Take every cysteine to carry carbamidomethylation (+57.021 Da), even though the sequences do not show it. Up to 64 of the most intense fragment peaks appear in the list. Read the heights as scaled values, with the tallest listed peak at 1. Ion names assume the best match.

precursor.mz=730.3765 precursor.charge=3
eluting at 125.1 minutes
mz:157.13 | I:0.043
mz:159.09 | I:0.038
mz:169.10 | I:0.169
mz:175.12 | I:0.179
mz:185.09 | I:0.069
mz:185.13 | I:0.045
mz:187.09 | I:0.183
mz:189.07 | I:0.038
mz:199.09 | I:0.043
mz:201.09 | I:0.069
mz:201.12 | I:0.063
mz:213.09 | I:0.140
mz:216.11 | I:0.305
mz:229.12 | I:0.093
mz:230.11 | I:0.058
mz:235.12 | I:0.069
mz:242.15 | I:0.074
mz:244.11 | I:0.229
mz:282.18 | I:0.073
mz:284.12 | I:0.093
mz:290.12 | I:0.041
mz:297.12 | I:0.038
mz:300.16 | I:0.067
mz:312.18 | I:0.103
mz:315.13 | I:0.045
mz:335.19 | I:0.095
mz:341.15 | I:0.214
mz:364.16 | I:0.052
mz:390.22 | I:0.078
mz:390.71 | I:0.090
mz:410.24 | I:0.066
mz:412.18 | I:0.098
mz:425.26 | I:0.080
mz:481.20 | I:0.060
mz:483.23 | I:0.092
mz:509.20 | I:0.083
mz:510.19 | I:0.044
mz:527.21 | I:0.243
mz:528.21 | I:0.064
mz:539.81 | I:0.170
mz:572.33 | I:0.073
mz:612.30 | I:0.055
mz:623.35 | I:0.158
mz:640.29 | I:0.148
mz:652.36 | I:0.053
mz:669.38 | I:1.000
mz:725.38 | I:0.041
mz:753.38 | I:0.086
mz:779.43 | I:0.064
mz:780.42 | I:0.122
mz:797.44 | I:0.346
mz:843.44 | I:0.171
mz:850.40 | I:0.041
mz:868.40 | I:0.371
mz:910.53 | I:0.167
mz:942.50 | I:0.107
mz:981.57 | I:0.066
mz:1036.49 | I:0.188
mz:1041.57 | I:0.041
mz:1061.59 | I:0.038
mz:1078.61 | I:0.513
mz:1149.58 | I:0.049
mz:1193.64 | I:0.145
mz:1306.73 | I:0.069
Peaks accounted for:
mz,ion
157.13,internal-AI-CO
159.09,imm W
169.10,internal-PA
175.12,y1
185.09,internal-PD-CO
185.13,internal-AI
201.12,internal-DL-CO
213.09,internal-PD
216.11,a2
229.12,internal-DL
242.15,internal-IQ
244.11,b2
282.18,internal-PAI
284.12,internal-DPA
300.16,internal-ADL
312.18,y2
335.19,y5²⁺
341.15,internal-PDQ
390.71,y6-NH3²⁺
410.24,internal-PAIQ
412.18,internal-PDQA
425.26,y3
527.21,internal-PDQAD
539.81,y9²⁺
572.33,y4
640.29,internal-PDQADL
652.36,y5-NH3
669.38,y5
780.42,y6-NH3
797.44,y6
910.53,y7
981.57,y8
1061.59,y9-NH3
1078.61,y9
1193.64,y10
1306.73,y11
Candidate: GWPDQADLLDPAIQPFLHR
P(correct): 0.99
Other contenders: n/a
Modifications: none | Chemical formula: C101H149N27O28 | Calculated mass: 2188.1065 Da | Error: +0.5 ppm | Cleavages seen: 12 of 18 | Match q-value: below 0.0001 | From protein: Uncharacterized protein (SPO0348, Q5LXE2) | Location: 176-194 | Species: Ruegeria pomeroyi | Measured neutral mass: 2188.108 Da

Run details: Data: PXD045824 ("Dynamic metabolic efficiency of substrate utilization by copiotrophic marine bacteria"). Species in the dataset: Alteromonas macleodii and Ruegeria pomeroyi DSS-3. Recorded for this sample: strain: DSS-3; material: cells; medium: glucose + acetate. The protein sample was treated with trypsin for digestion. Mass spectrometer used: Orbitrap Fusion.